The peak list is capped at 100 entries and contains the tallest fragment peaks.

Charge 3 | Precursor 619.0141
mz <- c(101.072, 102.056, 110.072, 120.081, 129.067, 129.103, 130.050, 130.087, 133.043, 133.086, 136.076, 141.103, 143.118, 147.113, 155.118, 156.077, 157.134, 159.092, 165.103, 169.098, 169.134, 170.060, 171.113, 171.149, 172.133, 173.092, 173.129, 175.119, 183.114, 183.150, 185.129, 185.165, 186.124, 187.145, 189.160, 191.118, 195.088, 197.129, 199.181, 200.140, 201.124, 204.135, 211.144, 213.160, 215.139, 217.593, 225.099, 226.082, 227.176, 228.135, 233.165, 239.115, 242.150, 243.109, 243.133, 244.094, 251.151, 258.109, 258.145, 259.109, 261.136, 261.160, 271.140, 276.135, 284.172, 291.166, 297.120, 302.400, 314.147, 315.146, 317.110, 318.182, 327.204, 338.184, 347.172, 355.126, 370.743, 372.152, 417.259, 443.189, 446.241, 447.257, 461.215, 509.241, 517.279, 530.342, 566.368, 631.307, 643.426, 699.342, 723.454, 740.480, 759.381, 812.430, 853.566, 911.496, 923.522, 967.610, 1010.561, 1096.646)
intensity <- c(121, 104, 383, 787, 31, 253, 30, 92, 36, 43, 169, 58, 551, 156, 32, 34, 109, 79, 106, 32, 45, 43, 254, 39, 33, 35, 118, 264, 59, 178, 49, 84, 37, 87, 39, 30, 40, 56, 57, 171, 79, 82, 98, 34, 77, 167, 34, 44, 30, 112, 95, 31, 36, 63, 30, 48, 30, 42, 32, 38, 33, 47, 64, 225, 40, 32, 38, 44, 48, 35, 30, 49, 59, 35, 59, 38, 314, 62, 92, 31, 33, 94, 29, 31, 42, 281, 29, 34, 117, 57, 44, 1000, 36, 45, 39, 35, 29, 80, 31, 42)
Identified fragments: immonium Q at 101.072; immonium E at 102.056; immonium F at 120.081; a2 at 143.118; b2 at 171.113; y1 at 175.119; internal LP-CO at 183.150; internal IL-CO at 199.181; internal NL-CO at 200.140; internal LP at 211.144; internal EN-H2O at 226.082; internal IL at 227.176; internal NL at 228.135; internal NQ at 243.109; internal EN at 244.094; internal QE at 258.109; internal FQ at 276.135; internal QAN at 314.147; b3 at 318.182; internal FQA at 347.172; y5^2 at 370.743; internal NQE at 372.152; y2 at 417.259; internal ANQE at 443.189; b4 at 446.241; internal FQAN at 461.215; b5 at 517.279; y3 at 530.342; internal PILK[+114.0429] at 566.368; y4 at 643.426; y5-NH3 at 723.454; y5 at 740.480; b7 at 759.381; y6 at 853.566; y7 at 967.610; y8 at 1096.646
Peptide: AVFQANQENLPILK[+114.0429]R, almost certain
Mods: a diglycine remnant of ubiquitin on K14 | Chemical formula: C82H135N25O24 | Calculated monoisotopic mass: 1854.0112 Da | Precursor error: +5.0 ppm | Cleavages seen: 12 of 14 | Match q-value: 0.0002 | Organism: Homo sapiens | Precursor neutral mass: 1854.020 Da | Order not shown by the fragments: A1-V2, N6-Q7

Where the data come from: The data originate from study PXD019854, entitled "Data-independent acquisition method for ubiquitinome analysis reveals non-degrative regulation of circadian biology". Sample source (organism): Homo sapiens. The study develops a data-independent acquisition workflow for antibody-enriched diGly (ubiquitin remnant) peptides and applies it to TNF signaling and the circadian ubiquitinome in human cell lines. Sample conditions: strain: U2OS; material: cells; treatment: MG132 (proteasome inhibitor); dose: 10 µM; time: 4 h; medium: DMEM with 10% fetal bovine serum; extract: diGly (K-ε-GG) antibody enrichment; fraction: pool P1. Enzyme used for proteolysis: trypsin. Acquisition details: instrument Q Exactive, fragmentation HCD.